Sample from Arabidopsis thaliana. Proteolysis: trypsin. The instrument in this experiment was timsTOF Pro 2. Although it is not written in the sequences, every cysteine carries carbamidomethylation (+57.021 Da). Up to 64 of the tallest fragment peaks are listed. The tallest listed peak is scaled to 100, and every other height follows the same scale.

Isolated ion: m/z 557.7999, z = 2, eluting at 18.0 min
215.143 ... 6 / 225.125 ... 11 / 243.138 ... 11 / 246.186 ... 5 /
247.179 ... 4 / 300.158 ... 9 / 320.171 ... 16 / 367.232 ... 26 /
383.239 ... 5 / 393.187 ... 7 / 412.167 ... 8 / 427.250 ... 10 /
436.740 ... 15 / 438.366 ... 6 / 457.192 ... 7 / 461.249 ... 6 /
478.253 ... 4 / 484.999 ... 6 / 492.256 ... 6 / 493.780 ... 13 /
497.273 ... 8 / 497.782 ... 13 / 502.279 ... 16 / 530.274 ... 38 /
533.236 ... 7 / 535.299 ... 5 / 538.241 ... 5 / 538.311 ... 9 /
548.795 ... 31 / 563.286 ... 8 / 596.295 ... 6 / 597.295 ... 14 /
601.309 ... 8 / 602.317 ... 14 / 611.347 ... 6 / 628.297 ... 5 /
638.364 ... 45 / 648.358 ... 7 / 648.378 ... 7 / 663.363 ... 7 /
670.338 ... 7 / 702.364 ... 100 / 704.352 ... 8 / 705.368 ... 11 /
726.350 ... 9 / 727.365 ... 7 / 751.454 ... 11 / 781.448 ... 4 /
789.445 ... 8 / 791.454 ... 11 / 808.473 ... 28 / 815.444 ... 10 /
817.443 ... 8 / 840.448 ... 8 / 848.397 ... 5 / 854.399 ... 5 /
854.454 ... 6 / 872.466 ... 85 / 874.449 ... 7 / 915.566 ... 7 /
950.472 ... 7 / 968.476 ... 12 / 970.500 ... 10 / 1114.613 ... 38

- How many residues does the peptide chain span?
  10 residues.

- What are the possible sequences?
  ELGITAM[+15.9949]HVK, 99%

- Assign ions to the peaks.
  [(215.143, "a2"), (225.125, "b2-H2O"), (243.138, "b2"), (246.186, "y2"), (300.158, "b3"), (383.239, "y3"), (436.740, "y8^2"), (530.274, "y4"), (548.795, "precursor-H2O^2"), (601.309, "y5"), (638.364, "y6-CH4SO"), (702.364, "y6"), (808.473, "y8-CH4SO"), (815.444, "y7"), (854.454, "y8-H2O"), (872.466, "y8"), (950.472, "b9-H2O"), (968.476, "b9")]